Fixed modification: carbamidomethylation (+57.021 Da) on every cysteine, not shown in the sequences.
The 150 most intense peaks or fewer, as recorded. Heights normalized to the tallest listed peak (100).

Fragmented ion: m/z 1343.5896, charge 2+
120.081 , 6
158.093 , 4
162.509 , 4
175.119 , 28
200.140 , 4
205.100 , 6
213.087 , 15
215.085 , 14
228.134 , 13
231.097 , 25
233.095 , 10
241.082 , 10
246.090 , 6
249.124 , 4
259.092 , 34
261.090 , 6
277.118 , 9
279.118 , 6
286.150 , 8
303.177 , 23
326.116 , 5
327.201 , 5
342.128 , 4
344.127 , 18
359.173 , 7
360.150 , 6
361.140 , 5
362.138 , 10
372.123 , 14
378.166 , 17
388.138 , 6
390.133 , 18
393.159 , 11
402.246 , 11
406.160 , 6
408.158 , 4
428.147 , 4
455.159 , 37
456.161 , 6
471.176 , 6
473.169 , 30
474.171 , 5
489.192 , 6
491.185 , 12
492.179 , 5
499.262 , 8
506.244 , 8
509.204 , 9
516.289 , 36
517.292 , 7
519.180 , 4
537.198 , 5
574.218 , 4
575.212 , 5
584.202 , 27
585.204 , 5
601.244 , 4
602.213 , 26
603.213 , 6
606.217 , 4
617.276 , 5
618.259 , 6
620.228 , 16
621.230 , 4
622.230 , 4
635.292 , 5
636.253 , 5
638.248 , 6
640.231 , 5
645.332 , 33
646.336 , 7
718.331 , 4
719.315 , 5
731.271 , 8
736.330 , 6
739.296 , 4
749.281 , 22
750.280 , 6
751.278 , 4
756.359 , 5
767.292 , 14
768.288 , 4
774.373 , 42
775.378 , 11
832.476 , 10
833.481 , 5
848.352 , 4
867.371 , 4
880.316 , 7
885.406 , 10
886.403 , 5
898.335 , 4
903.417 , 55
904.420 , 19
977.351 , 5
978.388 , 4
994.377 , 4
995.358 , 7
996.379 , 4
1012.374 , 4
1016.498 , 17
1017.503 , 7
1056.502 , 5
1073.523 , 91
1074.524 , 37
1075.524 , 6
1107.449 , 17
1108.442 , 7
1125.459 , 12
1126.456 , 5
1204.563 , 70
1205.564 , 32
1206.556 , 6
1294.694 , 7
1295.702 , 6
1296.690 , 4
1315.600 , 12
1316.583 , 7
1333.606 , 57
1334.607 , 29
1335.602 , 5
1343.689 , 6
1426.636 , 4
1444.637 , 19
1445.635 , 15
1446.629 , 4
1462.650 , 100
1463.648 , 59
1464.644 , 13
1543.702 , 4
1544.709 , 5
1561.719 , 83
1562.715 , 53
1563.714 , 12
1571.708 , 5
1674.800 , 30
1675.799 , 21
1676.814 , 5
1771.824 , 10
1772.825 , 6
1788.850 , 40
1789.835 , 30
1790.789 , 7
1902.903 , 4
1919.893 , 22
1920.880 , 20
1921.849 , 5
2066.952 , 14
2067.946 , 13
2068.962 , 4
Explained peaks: 175.119 is y1 +R, 303.177 is y2 +Q, 402.246 is y3 +V, 516.289 is y4 +N, 645.332 is y5 +E, 774.373 is y6 +E, 903.417 is y7 +E, 1016.498 is y8 +I, 1073.523 is y9 +G, 1204.563 is y10 +M, 1333.606 is y11 +E, 1462.650 is y12 +E, 1561.719 is y13 +V, 1674.800 is y14 +L, 1788.850 is y15 +N, 1919.893 is y16 +M, 2066.952 is y17 +F, 259.092 is b2 +EE, 390.133 is b3 +M, 491.185 is b4 +T, 620.228 is b5 +E, 767.292 is b6 +F, 898.335 is b7 +M, 1012.374 is b8 +N, 1125.459 is b9 +L, 158.093 is y1-17, 286.150 is y2-17, 499.262 is y4-17, 756.359 is y6-18, 885.406 is y7-18, 1056.502 is y9-17, 1315.600 is y11-18, 1316.583 is y11-17, 1444.637 is y12-18, 1543.702 is y13-18, 1771.824 is y15-17, 241.082 is b2-18, 372.123 is b3-18, 473.169 is b4-18, 602.213 is b5-18, 749.281 is b6-18, 880.316 is b7-18, 995.358 is b8-17, 1107.449 is b9-18, 231.097 is a2, 362.138 is a3, 739.296 is a6, 200.140 is internal NL-28, 205.100 is internal MT-28, 215.085 is internal MT-18, 228.134 is internal NL, 233.095 is internal MT, 246.090 is internal MN, 249.124 is internal EF-28, 261.090 is internal EM, 277.118 is internal EF, 279.118 is internal FM, 327.201 is internal NLV, 359.173 is internal MNL, 378.166 is internal TEF, 388.138 is internal EEE, 393.159 is internal FMN, 408.158 is internal EFM, 506.244 is internal FMNL, 509.204 is internal MTEF, 120.081 is imm(F), 474.171 is b4-18+i, 517.292 is y4+i, 603.213 is b5-18+i, 621.230 is b5+i, 646.336 is y5+i, 750.280 is b6-18+i, 751.278 is b6-18+2i, 775.378 is y6+i, 886.403 is y7-18+i, 904.420 is y7+i, 1017.503 is y8+i, 1074.524 is y9+i, 1075.524 is y9+2i, 1126.456 is b9+i, 1205.564 is y10+i, 1334.607 is y11+i, 1335.602 is y11+2i, 1445.635 is y12-18+i, 1446.629 is y12-18+2i, 1463.648 is y12+i, 1464.644 is y12+2i, 1544.709 is y13-18+i, 1562.715 is y13+i, 1563.714 is y13+2i, 1675.799 is y14+i, 1676.814 is y14+2i, 1772.825 is y15-17+i, 1920.880 is y16+i, 2067.946 is y17+i, 2068.962 is y17+2i
Peptide call: EEMTEFMNLVEEMGIEEENVQR, 0.99
Modifications: none; Formula: C111H176N28O43S3; Calculated monoisotopic mass: 2685.1608 Da; Matched intensity: 82%; Backbone bonds with an ion: 20 of 21; Source protein: Probasin (Pbsn, O08976); Location: 140-161; Organism: Mus musculus; Order not shown by the fragments: none

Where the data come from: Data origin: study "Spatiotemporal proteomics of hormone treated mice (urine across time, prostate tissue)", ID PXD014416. This sample is of Mus musculus origin. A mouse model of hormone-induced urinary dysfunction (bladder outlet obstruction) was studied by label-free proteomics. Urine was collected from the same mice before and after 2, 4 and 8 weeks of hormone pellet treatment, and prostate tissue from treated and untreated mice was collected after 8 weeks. Experimental condition: material: prostate; treatment: untreated; time: 8 weeks. For digestion, trypsin was used. Peptides were fragmented with HCD and the spectra were recorded on Q Exactive.